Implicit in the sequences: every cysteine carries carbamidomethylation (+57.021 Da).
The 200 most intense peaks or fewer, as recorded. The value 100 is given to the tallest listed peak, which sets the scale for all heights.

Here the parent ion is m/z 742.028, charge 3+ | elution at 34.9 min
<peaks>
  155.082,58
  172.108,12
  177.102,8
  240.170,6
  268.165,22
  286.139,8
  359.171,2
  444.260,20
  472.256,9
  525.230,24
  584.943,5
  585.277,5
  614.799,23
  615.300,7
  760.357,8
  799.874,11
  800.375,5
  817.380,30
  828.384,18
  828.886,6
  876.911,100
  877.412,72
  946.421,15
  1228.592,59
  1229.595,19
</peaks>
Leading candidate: GFPGLPGPSGEPGKQ(deam)GPSGASGER (confidence 90%)
Formula: C95H146N28O34; Intensity explained: 94%; Bonds covered: 8 of 23; Protein: Collagen alpha-1(I) chain (COL1A1, P02452); Location: 971-994
Peak assignments: y8 = 760.357; y9 = 817.380; y10 = 946.421; y13 = 1228.592; y13²⁺ = 614.799; y17²⁺ = 799.874; y18²⁺ = 828.384; y19²⁺ = 876.911; b4 = 359.171; b5 = 472.256; a2 = 177.102; a5 = 444.260; internal PG = 155.082; internal PGL = 268.165; internal PGPSGE = 525.230; y13²⁺+i = 615.300; y17²⁺+i = 800.375; y18²⁺+i = 828.886; y19²⁺+i = 877.412; y13+i = 1229.595

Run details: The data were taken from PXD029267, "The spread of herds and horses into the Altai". The sample was prepared from Homo sapiens. Recorded for this sample: material: dental calculus (ancient). Proteins were digested with trypsin. MS instrument: Q Exactive HF.